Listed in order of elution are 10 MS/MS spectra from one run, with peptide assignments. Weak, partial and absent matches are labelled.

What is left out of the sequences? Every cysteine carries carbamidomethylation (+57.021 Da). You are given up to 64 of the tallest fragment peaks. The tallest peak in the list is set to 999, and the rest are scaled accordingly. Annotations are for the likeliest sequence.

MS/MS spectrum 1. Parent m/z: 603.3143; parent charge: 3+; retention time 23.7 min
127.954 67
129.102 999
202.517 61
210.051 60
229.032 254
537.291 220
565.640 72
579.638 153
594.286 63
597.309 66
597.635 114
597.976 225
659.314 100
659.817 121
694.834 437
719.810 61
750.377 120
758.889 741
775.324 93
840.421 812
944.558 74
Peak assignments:
537.291: y9 2+
659.314: y11 2+
694.834: y12 2+
758.889: y13 2+
840.421: y14 2+
750.377: y13-NH3 2+
597.309: precursor-H2O 3+
597.635: precursor-NH3 3+
659.817: y11 2+ 13C
Proposed peptide: KYKAEDEVQRERVSA (high)
Modifications: none
Formula: C76H126N24O27
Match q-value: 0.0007
Protein's organism: Homo sapiens

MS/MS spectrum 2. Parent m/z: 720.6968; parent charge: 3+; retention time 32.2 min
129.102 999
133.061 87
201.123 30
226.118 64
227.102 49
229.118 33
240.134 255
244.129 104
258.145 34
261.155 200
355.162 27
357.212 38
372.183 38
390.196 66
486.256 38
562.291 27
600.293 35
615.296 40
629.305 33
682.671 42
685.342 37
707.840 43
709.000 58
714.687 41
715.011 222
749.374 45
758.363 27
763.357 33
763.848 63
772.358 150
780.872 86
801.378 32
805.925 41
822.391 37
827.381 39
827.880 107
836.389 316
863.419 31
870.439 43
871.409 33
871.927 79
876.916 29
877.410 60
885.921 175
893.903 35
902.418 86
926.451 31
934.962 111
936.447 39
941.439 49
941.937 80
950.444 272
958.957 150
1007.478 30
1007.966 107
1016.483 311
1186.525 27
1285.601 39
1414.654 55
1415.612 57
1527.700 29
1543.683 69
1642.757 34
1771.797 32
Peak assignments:
562.291: y5
871.409: y8
685.342: y13 2+
749.374: y14 2+
805.925: y15 2+
870.439: y16 2+
934.962: y17 2+
1016.483: y18 2+
926.451: y17-NH3 2+
1007.478: y18-H2O 2+
1007.966: y18-NH3 2+
714.687: precursor-H2O 3+
715.011: precursor-NH3 3+
Proposed peptide: KYEELQITAGRHGDSVRNS (high)
Modifications: none
Formula: C90H146N30O32
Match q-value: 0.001
Protein's organism: Homo sapiens
Probable co-eluting peptide: KDLEEWNQRQSEQVEKN [z=3] - y1 133.061, b2 244.129, y2 261.155, b3 357.212, y3 390.196, b4 486.256, b5 615.296, b6 801.378

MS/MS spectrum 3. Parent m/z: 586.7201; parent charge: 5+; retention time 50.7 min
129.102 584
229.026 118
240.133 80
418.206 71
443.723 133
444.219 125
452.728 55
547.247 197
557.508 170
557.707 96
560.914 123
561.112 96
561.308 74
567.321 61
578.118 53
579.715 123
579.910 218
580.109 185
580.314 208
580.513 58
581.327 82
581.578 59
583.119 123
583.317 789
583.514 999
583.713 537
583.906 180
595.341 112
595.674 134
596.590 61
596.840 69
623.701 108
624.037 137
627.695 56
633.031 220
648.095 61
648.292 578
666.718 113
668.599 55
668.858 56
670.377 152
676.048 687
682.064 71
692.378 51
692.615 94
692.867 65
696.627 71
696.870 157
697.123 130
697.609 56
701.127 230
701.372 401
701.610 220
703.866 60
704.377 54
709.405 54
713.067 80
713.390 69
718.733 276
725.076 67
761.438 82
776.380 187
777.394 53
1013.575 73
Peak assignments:
418.206: y3
547.247: y4
648.292: y5
776.380: y6
452.728: y7 2+
595.341: b16 3+
633.031: b17 3+
1013.575: b18 2+
676.048: b18 3+
718.733: b19 3+
761.438: b20 3+
443.723: y7-H2O 2+
444.219: y7-NH3 2+
583.119: precursor-H2O 5+
583.317: precursor-NH3 5+
583.514: precursor-NH3 5+ 13C
583.713: precursor-NH3 5+ 13C2
595.674: b16 3+ 13C
Proposed peptide: KNVVGARRSSWRVISSIEQKTERNE (high)
Modifications: none
Formula: C123H209N43O40
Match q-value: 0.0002
Protein's organism: Homo sapiens

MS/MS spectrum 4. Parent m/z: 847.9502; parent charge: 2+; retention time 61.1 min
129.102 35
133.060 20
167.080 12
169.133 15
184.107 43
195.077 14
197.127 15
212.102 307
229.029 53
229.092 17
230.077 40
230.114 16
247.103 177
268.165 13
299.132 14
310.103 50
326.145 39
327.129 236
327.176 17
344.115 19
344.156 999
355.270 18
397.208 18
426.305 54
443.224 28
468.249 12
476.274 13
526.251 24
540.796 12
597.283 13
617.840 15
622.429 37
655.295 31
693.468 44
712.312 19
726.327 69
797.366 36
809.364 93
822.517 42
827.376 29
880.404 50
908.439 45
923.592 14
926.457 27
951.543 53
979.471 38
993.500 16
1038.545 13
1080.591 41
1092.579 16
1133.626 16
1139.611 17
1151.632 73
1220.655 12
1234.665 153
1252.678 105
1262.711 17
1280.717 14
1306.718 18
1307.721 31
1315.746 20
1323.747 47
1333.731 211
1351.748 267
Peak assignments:
133.060: y1
247.103: y2
344.156: y3
443.224: y4
355.270: b3
426.305: b4
622.429: b6
693.468: b7
822.517: b8
951.543: b9
476.274: b9 2+
1080.591: b10
540.796: b10 2+
1151.632: b11
1252.678: b12
1351.748: b13
229.092: y2-H2O
230.077: y2-NH3
326.145: y3-H2O
327.129: y3-NH3
1133.626: b11-H2O
1234.665: b12-H2O
617.840: b12-H2O 2+
1333.731: b13-H2O
1323.747: a13
169.133: internal PV-CO
184.107: internal PN-CO
197.127: internal PV
212.102: internal PN
268.165: internal APV
397.208: internal PVAE
526.251: internal PVAEE
655.295: internal PVAEEE
Proposed peptide: KLIAPVAEEEATVPNN (very high)
Modifications: none
Formula: C74H123N19O26
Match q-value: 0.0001
Protein's organism: Homo sapiens

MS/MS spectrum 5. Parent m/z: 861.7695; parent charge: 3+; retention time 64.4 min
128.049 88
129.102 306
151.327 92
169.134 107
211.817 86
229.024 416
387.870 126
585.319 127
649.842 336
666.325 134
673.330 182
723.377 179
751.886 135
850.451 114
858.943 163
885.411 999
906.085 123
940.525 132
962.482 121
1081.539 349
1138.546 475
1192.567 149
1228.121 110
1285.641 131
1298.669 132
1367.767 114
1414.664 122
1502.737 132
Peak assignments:
673.330: y5
885.411: y7
1081.539: y9
1138.546: y10
1285.641: y11
1414.664: y12
1192.567: y21 2+
1228.121: y22 2+
940.525: b9
585.319: b11 2+
1298.669: b12
649.842: b12 2+
723.377: b13 2+
751.886: b14 2+
Proposed peptide: KANSVRNAVTQEFGPVPDTARYY (high)
Modifications: none
Formula: C114H175N33O36
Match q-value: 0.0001
Protein's organism: Homo sapiens

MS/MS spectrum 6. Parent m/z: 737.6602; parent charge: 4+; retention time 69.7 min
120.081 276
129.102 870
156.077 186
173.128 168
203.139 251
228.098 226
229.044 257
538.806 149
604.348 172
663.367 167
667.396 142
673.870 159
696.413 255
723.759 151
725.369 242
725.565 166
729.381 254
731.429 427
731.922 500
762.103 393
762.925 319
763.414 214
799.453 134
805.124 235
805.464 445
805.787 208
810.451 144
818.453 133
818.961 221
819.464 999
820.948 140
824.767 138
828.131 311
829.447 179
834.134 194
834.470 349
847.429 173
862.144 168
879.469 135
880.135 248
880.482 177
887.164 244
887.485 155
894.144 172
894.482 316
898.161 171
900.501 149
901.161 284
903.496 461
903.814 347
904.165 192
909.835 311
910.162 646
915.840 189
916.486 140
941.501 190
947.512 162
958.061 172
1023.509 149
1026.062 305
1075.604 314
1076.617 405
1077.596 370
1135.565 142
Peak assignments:
203.139: y2
129.102: b2 2+
731.429: b13 2+
723.759: b21 3+
762.103: b22 3+
805.124: b23 3+
834.134: b24 3+
915.840: b27 3+
799.453: b15-H2O 2+
805.464: b23 3+ 13C
834.470: b24 3+ 13C
Proposed peptide: KKELSDIAHRIVAPGKGILAADESTGSIA (high)
Modifications: none
Formula: C128H219N37O42
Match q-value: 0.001
Protein's organism: Homo sapiens

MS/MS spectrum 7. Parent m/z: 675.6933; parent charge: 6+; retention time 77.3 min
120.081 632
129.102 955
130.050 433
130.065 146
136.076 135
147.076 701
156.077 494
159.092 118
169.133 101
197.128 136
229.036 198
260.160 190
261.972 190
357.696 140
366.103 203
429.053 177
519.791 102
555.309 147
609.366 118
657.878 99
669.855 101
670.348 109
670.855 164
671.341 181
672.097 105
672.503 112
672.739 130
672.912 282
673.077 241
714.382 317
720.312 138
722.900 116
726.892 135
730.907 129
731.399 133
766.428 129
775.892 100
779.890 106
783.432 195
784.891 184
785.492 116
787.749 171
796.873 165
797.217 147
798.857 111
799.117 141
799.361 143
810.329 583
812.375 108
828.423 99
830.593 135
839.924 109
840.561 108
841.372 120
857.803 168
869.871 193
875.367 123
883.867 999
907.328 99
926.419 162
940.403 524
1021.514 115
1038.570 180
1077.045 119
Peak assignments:
714.382: y6
357.696: y6 2+
828.423: y7
1038.570: y9
519.791: y9 2+
555.309: y10 2+
670.348: y12 2+
726.892: y13 2+
783.432: y14 2+
130.050: y1-H2O
120.081: imm. F
136.076: imm. Y
159.092: imm. W
670.855: y12 2+ 13C
Proposed peptide: KIWHHTFYNELRVAPEEHPVLLTEAPLNPKANRE (low)

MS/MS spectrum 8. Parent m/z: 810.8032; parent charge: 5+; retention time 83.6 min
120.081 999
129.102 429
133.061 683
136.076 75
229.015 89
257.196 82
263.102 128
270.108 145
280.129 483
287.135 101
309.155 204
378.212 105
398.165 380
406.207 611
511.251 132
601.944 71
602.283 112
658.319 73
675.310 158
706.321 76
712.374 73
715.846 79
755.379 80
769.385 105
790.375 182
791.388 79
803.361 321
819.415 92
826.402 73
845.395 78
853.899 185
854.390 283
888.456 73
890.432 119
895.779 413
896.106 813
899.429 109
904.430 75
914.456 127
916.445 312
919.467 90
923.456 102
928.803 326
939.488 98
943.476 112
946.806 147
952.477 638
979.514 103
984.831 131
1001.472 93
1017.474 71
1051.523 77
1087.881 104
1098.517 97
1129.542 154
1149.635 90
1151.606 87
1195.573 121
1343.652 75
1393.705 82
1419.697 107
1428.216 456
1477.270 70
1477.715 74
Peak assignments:
133.061: y1
280.129: y2
790.375: y7
904.430: y8
1001.472: y9
1098.517: y10
1195.573: y11
257.196: b2
129.102: b2 2+
1129.542: b9
853.899: b14 2+
601.944: b15 3+
895.779: b23 3+
928.803: b24 3+
1428.216: b25 2+
952.477: b25 3+
984.831: b26 3+
263.102: y2-NH3
675.310: y6-H2O
845.395: b14-NH3 2+
1419.697: b25-NH3 2+
270.108: internal PGD
309.155: internal PPN
398.165: internal PGDQ
406.207: internal PPPN
511.251: internal PGDQI
658.319: internal PGDQIF
120.081: imm. F
136.076: imm. Y
602.283: b15 3+ 13C
896.106: b23 3+ 13C
Proposed peptide: KKFFDANYDGKDYNPLLARQGQDVAPPPNPGDQIFN (high)
Modifications: none
Formula: C183H269N49O56
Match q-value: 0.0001
Protein's organism: Homo sapiens

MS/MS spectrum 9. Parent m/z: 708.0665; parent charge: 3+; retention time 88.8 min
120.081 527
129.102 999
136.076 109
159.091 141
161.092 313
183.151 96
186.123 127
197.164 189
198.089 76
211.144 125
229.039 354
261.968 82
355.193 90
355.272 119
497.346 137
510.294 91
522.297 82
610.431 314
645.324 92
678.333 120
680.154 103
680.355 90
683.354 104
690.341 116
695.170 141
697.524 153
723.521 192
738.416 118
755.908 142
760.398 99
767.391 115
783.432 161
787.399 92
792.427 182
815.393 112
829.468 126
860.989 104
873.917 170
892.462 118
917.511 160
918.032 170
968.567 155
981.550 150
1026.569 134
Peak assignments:
161.092: y2
1026.569: y11
355.272: b3
497.346: b5
610.431: b6
723.521: b7
755.908: b15 2+
860.989: b17 2+
917.511: b18 2+
981.550: b19 2+
Proposed peptide: KLLAALLEDEGGSGRPLLQAA (high)
Modifications: none
Formula: C93H160N26O30
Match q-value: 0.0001
Protein's organism: Homo sapiens

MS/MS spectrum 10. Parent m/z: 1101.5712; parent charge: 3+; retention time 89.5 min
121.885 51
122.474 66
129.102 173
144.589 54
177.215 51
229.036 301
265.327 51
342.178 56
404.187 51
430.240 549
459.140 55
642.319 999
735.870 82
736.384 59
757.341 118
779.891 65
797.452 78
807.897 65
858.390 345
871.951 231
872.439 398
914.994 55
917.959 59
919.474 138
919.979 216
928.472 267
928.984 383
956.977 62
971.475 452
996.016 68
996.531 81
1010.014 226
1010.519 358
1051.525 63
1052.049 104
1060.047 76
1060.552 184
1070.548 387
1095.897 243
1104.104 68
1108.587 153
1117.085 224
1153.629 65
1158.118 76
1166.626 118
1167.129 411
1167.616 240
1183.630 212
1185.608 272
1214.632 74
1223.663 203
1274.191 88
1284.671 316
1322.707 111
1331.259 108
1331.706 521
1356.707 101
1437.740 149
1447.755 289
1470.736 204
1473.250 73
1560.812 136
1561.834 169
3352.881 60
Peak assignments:
430.240: y4
642.319: y6
757.341: y7
858.390: y8
971.475: y9
1070.548: y10
1183.630: y11
1284.671: y12
1447.755: y13
1560.812: y14
797.452: b7
1185.608: b10
1470.736: b13
735.870: b13 2+
807.897: b15 2+
871.951: b16 2+
928.472: b17 2+
1010.014: b18 2+
1060.552: b19 2+
1117.085: b20 2+
1166.626: b21 2+
342.178: y3-NH3
919.474: b17-H2O 2+
919.979: b17-NH3 2+
1051.525: b19-H2O 2+
1052.049: b19-NH3 2+
1108.587: b20-NH3 2+
1158.118: b21-NH3 2+
1214.632: b22-NH3 2+
1322.707: b24-NH3 2+
1095.897: precursor-NH3 3+
1010.519: b18 2+ 13C
Proposed peptide: KNRPTSISWDGLDSGKLYTLVLTDPDAPSR (high)
Modifications: none
Formula: C145H232N40O48
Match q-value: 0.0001
Protein's organism: Homo sapiens

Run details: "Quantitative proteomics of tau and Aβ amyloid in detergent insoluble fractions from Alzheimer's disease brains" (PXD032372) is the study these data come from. Biological source: Homo sapiens. Experimental condition: material: frontal cortex; clinical group: Alzheimer's disease. Digest: Lys-N. Instrument and fragmentation method: Orbitrap Eclipse, HCD.